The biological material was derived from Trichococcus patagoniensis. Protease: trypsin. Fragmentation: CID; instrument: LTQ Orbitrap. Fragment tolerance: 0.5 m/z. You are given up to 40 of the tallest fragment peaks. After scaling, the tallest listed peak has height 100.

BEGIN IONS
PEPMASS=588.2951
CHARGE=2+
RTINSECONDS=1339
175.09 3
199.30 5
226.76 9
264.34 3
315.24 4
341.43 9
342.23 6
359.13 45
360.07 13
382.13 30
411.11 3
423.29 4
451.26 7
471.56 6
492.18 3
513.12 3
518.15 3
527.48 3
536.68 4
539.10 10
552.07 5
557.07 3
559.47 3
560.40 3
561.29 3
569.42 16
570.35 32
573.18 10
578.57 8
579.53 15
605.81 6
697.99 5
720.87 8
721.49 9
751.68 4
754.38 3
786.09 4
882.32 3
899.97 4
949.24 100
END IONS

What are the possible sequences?
LIDLDNSEEK (0.99)

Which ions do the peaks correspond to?
949.24 y8; 570.35 b5; 226.76 b2; 552.07 b5-H2O; 882.32 b8-H2O

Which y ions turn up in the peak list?
y8.

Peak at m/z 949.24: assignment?
At m/z 949.24: y8, corresponding to the last 8 residues (DLDNSEEK), charge 1+.